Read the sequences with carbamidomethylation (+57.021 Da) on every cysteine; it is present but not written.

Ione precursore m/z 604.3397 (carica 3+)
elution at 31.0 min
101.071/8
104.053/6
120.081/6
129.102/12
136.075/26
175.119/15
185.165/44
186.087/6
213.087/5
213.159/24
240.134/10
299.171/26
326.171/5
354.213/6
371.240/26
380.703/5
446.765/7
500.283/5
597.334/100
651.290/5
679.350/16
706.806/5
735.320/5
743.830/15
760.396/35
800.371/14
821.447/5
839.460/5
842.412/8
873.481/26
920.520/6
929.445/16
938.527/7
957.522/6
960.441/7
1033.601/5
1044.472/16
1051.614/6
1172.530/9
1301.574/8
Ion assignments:
mz,ion
101.071,Imm-Q
136.075,Imm-Y
175.119,y1
213.087,PD internal
240.134,b2-H2O
299.171,y5²⁺
326.171,PDI internal
354.213,y3-NH3
371.240,y3
380.703,y6²⁺
500.283,y4
597.334,y5
760.396,y6
821.447,b7-H2O
839.460,b7
873.481,y7
920.520,b8-H2O
938.527,b8
1033.601,b9-H2O
1051.614,b9
Candidates, best first:
- EKQKPDIVLYPEPVR [99%]
Mods: none; Molecular formula: C83H135N21O24; Theoretical neutral mass: 1809.9989 Da; Explained intensity: 59%; Protein's organism: Homo sapiens; Order taken from the database: E1-I7, P13-V14
Likely interfering peptide: IVLGQEQDSYGGKFDR/3 at m/z 604.63, with b2 213.159, y6 679.350, y7 842.412, y8 929.445, y9 1044.472, y10 1172.530, y11 1301.574

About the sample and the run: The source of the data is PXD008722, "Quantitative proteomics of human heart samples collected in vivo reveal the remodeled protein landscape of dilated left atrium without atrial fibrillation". Source species: Homo sapiens. Protease for the digest: trypsin. Run on Q Exactive, fragmented with HCD.